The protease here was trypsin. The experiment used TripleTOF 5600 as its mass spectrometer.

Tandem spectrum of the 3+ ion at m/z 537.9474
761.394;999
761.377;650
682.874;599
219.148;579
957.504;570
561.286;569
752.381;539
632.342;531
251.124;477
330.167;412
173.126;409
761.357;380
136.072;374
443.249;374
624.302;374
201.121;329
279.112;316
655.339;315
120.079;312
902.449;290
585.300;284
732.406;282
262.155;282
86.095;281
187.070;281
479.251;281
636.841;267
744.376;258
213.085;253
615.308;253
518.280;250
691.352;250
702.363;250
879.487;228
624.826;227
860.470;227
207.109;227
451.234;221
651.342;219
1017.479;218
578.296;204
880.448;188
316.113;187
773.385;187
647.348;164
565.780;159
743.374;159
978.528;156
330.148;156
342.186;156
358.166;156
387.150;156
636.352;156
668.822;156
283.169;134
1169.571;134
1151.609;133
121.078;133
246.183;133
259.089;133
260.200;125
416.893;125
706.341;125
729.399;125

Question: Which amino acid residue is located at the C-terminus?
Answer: Lysine, symbol K.

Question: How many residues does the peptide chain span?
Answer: 15 residues long.

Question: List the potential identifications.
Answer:
#1 TVEIPDPVEAGEEVK | secure, 99%

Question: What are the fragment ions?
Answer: 246.183 = y2; 561.286 = y5; 761.377 = y7; 957.504 = y9; 479.251 = y9++; 1169.571 = y11; 706.341 = y13++; 201.121 = b2; 330.167 = b3; 443.249 = b4; 655.339 = b6; 752.381 = b7; 615.308 = y6-NH3; 173.126 = a2; 316.113 = int. GEE; 387.150 = int. EAGE; 86.095 = Imm-L/I

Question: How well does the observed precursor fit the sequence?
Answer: Error in ppm: +10.2 (calculated m/z 537.9419).